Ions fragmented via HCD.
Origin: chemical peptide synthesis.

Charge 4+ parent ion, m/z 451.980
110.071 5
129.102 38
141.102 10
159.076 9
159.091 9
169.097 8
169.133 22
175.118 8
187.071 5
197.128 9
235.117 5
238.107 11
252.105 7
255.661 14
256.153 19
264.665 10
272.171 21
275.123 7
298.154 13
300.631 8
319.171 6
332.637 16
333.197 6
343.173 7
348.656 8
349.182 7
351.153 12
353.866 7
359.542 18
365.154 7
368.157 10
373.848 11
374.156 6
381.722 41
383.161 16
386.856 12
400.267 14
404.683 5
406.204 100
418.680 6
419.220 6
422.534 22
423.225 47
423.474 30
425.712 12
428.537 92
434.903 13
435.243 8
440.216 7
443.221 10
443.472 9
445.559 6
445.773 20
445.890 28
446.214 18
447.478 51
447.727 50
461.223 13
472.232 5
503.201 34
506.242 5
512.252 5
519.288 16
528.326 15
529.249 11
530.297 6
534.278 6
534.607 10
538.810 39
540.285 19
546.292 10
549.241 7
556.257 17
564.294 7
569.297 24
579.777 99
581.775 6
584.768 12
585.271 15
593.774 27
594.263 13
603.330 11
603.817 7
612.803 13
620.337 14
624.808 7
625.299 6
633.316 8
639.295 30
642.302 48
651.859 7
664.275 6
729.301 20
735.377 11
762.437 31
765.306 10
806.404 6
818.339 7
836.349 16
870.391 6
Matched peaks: 110.071 = imm(H), 159.076 = a2, 159.091 = imm(W), 175.118 = y1, 187.071 = b2, 252.105 = b4(2+), 256.153 = y4-NH3(2+), 264.665 = y4(2+), 272.171 = y2, 300.631 = b5(2+), 333.197 = y5(2+), 343.173 = b3, 359.542 = y8(3+), 365.154 = b6(2+), 381.722 = y6(2+), 400.267 = y3, 423.225 = y13(4+), 423.474 = y13(4+) iso1, 434.903 = y10(3+), 445.773 = y7(2+), 447.478 = precursor-H2O(4+), 447.727 = precursor-NH3(4+), 503.201 = b4, 528.326 = y4, 530.297 = y8-NH3(2+), 538.810 = y8(2+), 540.285 = y12(3+), 603.330 = y9(2+), 639.295 = b10(2+), 651.859 = y10(2+), 729.301 = b6, 762.437 = y6
Peptide matches: {"DARC[+57.0215]PEWKPHQKPR": "99%"}
Elemental formula: C78H121N27O21S
Monoisotopic mass: 1803.8951 Da
Share of listed intensity explained: 37%
Cleavages seen: 13 of 13
Stretches of unproven order: none